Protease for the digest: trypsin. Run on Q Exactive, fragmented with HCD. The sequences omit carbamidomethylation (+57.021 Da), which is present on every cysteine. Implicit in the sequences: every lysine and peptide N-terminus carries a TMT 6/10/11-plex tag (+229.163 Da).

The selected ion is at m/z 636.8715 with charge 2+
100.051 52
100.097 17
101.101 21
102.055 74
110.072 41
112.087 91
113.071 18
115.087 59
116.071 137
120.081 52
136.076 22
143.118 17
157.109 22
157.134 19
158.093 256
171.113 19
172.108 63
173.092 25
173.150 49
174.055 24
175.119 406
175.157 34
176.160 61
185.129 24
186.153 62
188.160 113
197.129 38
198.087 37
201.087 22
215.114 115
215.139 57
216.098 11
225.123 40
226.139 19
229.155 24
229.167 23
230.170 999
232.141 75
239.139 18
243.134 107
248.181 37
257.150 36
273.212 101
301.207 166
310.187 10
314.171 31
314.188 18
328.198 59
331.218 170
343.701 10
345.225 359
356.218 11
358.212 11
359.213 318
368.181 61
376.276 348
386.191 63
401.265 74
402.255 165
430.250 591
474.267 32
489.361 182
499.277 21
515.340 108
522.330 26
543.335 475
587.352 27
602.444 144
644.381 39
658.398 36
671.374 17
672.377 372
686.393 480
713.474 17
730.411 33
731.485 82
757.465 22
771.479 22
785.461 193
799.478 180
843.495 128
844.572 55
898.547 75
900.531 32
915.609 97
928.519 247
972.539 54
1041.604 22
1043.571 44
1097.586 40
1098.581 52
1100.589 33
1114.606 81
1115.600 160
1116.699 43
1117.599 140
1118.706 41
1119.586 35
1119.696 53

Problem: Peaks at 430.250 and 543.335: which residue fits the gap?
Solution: The residue matching the gap of 113.085 is leucine or isoleucine (L/I), residue mass 113.084.

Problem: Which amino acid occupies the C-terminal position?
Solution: R (arginine).

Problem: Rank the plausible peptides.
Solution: AELE[Methyl]LELGR (90%)

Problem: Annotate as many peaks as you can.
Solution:
| m/z | ion |
|---|---|
| 102.055 | imm(E) |
| 112.087 | imm(R-NH3) |
| 143.118 | int. LG-CO |
| 157.109 | y1-H2O+ |
| 158.093 | y1-NH3+ |
| 171.113 | int. LG |
| 175.119 | y1+ |
| 215.114 | y2-NH3+ |
| 215.139 | int. EL-CO |
| 225.123 | int. EL-H2O |
| 229.155 | int. LE[Methyl]-CO |
| 230.170 | intact tag |
| 232.141 | y2+ |
| 239.139 | int. LE[Methyl]-H2O |
| 243.134 | int. EL |
| 257.150 | int. LE[Methyl] |
| 273.212 | a1+ |
| 301.207 | b1+ |
| 328.198 | y3-NH3+ |
| 345.225 | y3+ |
| 356.218 | int. LEL |
| 368.181 | int. ELE[Methyl]-H2O |
| 386.191 | int. ELE[Methyl] |
| 402.255 | a2+ |
| 430.250 | b2+ |
| 474.267 | y4+ |
| 499.277 | int. ELE[Methyl]L |
| 515.340 | a3+ |
| 543.335 | b3+ |
| 587.352 | y5+ |
| 658.398 | a4+ |
| 686.393 | b4+ |
| 730.411 | y6+ |
| 771.479 | a5+ |
| 799.478 | b5+ |
| 843.495 | y7+ |
| 900.531 | a6+ |
| 928.519 | b6+ |
| 972.539 | y8+ |
| 1041.604 | b7+ |

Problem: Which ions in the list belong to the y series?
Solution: y1, y2, y3, y4, y5, y6, y7 and y8.